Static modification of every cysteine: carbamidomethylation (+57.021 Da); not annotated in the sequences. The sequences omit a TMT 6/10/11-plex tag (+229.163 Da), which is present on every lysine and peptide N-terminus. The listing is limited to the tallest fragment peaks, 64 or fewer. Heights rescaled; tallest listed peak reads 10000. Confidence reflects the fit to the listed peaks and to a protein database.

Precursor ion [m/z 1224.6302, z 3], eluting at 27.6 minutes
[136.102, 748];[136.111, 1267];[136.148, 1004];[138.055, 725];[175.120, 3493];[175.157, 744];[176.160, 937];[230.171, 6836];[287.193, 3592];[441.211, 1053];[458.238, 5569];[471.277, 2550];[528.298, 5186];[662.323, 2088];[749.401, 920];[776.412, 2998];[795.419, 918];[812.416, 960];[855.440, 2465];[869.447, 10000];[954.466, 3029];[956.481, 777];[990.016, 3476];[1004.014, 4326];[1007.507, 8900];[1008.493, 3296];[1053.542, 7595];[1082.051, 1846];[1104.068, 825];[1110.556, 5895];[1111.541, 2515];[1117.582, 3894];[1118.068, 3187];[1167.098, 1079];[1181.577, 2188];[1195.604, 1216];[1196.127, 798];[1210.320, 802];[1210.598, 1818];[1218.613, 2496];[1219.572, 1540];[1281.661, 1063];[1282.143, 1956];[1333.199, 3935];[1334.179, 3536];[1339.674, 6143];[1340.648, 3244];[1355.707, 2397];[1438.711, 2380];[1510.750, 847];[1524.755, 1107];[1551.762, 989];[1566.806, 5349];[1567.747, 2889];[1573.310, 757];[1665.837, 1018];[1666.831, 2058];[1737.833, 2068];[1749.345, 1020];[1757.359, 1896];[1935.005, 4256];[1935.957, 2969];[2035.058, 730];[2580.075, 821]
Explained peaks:
- 869.447: y9
- 1053.542: y11
- 230.171: tag ion
- 1339.674: y15
- 1110.556: y12
- 458.238: y4
- 1566.806: y18
- 528.298: b4
- 1004.014: b17++
- 1935.005: y22
- 1117.582: b20++
- 287.193: b1
- 175.120: y1
- 954.466: b16++
- 776.412: b12++
- 471.277: b3
- 1218.613: p-H2O+++
- 1438.711: y16
- 1181.577: y13
- 1082.051: b19++
- 1195.604: b22++
- 1167.098: b21++
- 1281.661: b24++
- 441.211: y4-NH3
- 1665.837: y19
- 812.416: y8
- 795.419: b7
- 956.481: y10
Candidates, best first:
* GPSGPP[Oxidation]GP[Oxidation]DGNKGEP[Oxidation]GVVGAVGTAGPSGPSGLPGER	low
Precursor neutral mass: 3670.869 Da

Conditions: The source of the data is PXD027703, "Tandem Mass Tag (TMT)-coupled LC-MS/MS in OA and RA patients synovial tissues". Taxon: Homo sapiens. Sample details: run type: fraction series; material: synovial tissue; mixed groups: rheumatoid arthritis pools and osteoarthritis pools; extract: high pH reversed-phase peptide fraction. Digest: trypsin. For these measurements the instrument was Q Exactive and fragmentation was done by HCD.